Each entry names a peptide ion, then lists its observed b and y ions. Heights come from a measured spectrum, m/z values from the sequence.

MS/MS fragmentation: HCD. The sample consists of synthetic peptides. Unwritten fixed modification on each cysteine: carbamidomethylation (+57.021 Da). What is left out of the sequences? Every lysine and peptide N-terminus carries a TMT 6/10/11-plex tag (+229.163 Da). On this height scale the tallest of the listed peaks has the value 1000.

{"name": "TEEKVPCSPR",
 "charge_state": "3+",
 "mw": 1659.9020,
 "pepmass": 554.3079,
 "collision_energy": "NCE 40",
 "ms2": [[523.3184,1000,"b5++"],[473.7841,860,"b4++"],[175.1190,800,"y1"],[616.2872,790,"y5"],[743.9024,350,"b9++"],[651.8600,290,"b7++"],[715.3556,290,"y6"],[460.2605,260,"b2"],[589.3031,250,"b3"],[272.1717,230,"y2"],[695.3760,200,"b8++"],[331.2179,170,"b1"],[665.8530,160,"y9++"],[536.8104,150,"y7++"],[601.3317,150,"y8++"],[359.2037,130,"y3"],[519.2344,80,"y4"],[571.8447,60,"b6++"],[946.5610,50,"b4"],[308.6472,40,"y5++"],[1201.6560,40,"y8"]]}

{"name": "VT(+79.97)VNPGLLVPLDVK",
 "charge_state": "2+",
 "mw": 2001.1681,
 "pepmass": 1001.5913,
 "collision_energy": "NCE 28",
 "ms2": [[800.5079,1000,"y5"],[723.3640,820,"b4"],[1279.8187,700,"y10"],[475.3441,680,"y2"],[1393.8616,370,"y11"],[1202.6747,360,"b9"],[510.2526,270,"b2"],[609.3210,260,"b3"],[376.2757,250,"y1"],[899.5764,240,"y6"],[1492.9301,240,"y12"],[329.2386,210,"b1"],[1012.6604,190,"y7"],[1527.8385,160,"b12"],[1103.6063,120,"b8"],[590.3711,110,"y3"],[990.5223,100,"b7"],[1182.7659,60,"y9"],[877.4382,50,"b6"],[1125.7445,40,"y8"],[1626.9070,30,"b13"],[640.4130,20,"y10++"]]}

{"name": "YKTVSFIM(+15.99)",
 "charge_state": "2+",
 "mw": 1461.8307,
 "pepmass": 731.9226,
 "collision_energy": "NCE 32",
 "ms2": [[592.8576,1000,"b6++"],[649.3997,800,"b7++"],[519.3234,420,"b5++"],[475.8074,210,"b4++"],[166.0532,140,"y1"],[1184.7080,110,"b6"],[1037.6395,100,"b5"],[279.1373,90,"y2"],[950.6075,80,"b4"],[1297.7920,50,"b7"],[851.5391,40,"b3"],[393.2336,30,"b1"],[750.4915,30,"b2"],[1070.6117,20,"y7"],[426.2057,10,"y3"],[513.2377,10,"y4"]]}